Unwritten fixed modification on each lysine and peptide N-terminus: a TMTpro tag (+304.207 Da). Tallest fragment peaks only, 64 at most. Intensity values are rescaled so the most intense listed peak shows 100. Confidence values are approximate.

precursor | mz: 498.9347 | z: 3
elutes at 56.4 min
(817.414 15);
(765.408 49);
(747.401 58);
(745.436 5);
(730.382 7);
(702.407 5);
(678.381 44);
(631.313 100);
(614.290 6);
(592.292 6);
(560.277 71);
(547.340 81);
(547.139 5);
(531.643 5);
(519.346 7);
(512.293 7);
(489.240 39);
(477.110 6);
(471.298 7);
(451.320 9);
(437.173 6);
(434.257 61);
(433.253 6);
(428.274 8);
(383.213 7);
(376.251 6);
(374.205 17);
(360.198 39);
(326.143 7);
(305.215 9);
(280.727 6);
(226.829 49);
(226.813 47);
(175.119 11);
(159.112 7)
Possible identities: {"ELMSVAAEGQR": "almost certain, 99%"}
Precursor mass error: -0.7 ppm; Share of listed intensity explained: 73%; Backbone bonds with an ion: 9 of 10; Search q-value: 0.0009
Identified fragments: {"175.119": "y1", "360.198": "y3", "489.240": "y4", "560.277": "y5", "631.313": "y6", "730.382": "y7", "817.414": "y8", "434.257": "b1", "547.340": "b2", "678.381": "b3", "765.408": "b4", "614.290": "y6-17", "747.401": "b4-18", "519.346": "a2", "305.215": "intact tag"}

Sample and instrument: Digestion of the proteins employed trypsin. Acquired on Orbitrap Fusion Lumos.